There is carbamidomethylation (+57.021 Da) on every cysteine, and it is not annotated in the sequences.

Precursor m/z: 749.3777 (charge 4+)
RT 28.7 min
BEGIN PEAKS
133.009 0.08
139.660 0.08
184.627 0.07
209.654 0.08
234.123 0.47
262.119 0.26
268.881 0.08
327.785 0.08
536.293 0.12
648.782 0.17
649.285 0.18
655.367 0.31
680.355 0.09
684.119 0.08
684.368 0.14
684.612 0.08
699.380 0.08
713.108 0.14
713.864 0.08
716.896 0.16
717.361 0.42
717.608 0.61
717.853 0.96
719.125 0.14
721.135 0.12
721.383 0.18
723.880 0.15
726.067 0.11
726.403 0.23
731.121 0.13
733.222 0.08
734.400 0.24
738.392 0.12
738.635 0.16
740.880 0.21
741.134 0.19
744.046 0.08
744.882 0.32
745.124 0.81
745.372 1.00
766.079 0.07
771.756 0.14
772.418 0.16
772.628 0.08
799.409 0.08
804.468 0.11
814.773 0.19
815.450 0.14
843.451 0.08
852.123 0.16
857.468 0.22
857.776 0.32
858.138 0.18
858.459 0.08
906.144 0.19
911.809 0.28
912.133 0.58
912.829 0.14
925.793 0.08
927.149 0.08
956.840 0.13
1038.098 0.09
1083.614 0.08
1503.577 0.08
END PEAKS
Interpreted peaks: 734.400 is y12^2; 655.367 is y16^3; 726.067 is y18^3 +PD; 771.756 is y19^3 +H; 814.773 is y20^3 +E; 857.468 is y21^3 +Q; 911.809 is y22^3 +Y; 262.119 is b2 +NF; 234.123 is a2; 744.882 is p-18^4; 745.124 is p-17^4; 726.403 is y18^3 isotope; 745.372 is p-17^4 isotope
Likeliest peptide: NFYQEHPDLARRTAQEVETYRRSK - 0.60; other - 0.40
Precursor neutral mass: 2993.482 Da

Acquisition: The sample under study is from Homo sapiens. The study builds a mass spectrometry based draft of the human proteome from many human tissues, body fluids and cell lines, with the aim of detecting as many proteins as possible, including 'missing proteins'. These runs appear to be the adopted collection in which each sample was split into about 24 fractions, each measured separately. Proteins were subjected to digestion with trypsin. The spectra were recorded with HCD fragmentation.